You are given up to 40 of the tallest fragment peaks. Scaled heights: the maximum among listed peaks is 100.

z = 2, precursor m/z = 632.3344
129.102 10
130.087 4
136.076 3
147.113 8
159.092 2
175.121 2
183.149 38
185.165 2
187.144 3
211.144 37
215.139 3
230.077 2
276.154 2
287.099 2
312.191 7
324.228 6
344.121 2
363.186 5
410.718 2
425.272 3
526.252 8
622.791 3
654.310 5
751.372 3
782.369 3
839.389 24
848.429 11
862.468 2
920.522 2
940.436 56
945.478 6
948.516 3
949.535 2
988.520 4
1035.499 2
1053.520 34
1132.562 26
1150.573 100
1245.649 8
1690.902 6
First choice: LPLTGQQYSEK, high
Formula: C56H90N14O19 | Cleavages seen: 10 of 10 | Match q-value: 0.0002 | Neutral mass: 1262.654 Da
Labelled peaks:
1150.573,y10
940.436,y8
183.149,a2
211.144,b2
1053.520,y9
1132.562,y10-H2O
839.389,y7
129.102,y1-H2O
526.252,y4
147.113,y1
312.191,int. PLT
324.228,b3
363.186,y3
654.310,y5
130.087,y1-NH3
782.369,y6
136.076,Y immonium
187.144,int. LT-CO
215.139,int. LT
425.272,b4
276.154,y2
1035.499,y9-H2O

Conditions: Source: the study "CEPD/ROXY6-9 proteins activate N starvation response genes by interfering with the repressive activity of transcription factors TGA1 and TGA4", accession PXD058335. Source organism: Arabidopsis thaliana. Sample details: strain: Col-0; material: root; treatment: biotin 150 µM, 1 h; extract: streptavidin pull-down of biotinylated proteins. The protease used was trypsin. Instrument: Q Exactive HF. These are deconvoluted peaks, so an ion of higher charge, the precursor included, can appear at its 1+ m/z.